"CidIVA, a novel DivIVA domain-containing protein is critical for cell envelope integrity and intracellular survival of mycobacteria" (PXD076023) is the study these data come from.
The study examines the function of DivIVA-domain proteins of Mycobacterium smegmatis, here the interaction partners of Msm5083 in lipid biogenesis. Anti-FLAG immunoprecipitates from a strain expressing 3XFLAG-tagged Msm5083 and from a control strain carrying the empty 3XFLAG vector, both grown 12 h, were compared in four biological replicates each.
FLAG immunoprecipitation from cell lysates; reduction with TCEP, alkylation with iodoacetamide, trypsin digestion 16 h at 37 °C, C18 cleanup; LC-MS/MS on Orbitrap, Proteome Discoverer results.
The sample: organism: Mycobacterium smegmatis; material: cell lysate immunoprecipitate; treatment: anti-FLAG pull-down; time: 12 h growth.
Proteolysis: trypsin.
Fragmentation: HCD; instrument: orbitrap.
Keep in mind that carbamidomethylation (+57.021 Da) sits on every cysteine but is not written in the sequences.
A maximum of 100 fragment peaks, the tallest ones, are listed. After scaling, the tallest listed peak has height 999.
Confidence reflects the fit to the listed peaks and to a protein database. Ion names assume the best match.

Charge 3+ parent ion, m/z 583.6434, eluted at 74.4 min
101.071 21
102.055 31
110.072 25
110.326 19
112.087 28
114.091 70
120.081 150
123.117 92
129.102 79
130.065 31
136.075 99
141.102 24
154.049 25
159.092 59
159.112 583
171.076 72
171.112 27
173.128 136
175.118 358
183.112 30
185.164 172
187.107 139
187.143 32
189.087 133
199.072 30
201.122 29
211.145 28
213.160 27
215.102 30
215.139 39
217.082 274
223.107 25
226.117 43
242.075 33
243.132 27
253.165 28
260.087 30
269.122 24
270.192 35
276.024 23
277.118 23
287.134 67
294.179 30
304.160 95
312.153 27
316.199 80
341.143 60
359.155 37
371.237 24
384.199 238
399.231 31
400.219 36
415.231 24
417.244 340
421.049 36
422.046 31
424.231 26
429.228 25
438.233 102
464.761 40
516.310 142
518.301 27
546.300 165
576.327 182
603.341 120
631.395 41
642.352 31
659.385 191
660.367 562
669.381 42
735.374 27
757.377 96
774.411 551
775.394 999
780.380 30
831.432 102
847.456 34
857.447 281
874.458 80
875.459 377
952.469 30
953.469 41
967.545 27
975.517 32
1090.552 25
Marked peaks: y(1)+ +R at 175.12; y(2)+ +E at 304.16; y(3)+ +I at 417.24; y(4)+ +V at 516.31; y(5)+ +S at 603.34; y(6)+ +G at 660.37; y(7)+ +D at 775.39; y(8)+ +V at 874.46; y(9)+ +T at 975.52; y(10)+ +D at 1090.55; b(2)+ +LR at 270.19; b(3)+ +E at 399.23; b(4)+ +F at 546.30; b(5)+ +L at 659.39; b(6)+ +D at 774.41; b(7)+ +T at 875.46; b(7)++ at 438.23; y(2)-NH3+ at 287.13; y(3)-NH3+ at 400.22; b(2)-NH3+ at 253.17; b(5)-NH3+ at 642.35; b(6)-NH3+ at 757.38; b(7)-H2O+ at 857.45; b(7)-H2O++ at 429.23; a(3)+ at 371.24; a(5)+ at 631.40; int SV-CO at 159.11; int TV-CO at 173.13; int TV-H2O at 183.11; int VI-CO at 185.16; int SV at 187.11; int DT-CO at 189.09; int DT-H2O at 199.07; int TV at 201.12; int VI at 213.16; int VD at 215.10; int IE-CO at 215.14; int DT at 217.08; int DGS-H2O at 242.08; int IE at 243.13; int DGS at 260.09; int EF at 277.12; int VDGS at 359.16; immonium E at 102.06; immonium R-NH3 at 112.09; immonium F at 120.08
Rank 1: LREFLDTVDGSVIER
Est. probability: 99%
Intensity explained: 78%
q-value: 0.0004
Measured neutral mass: 1747.908 Da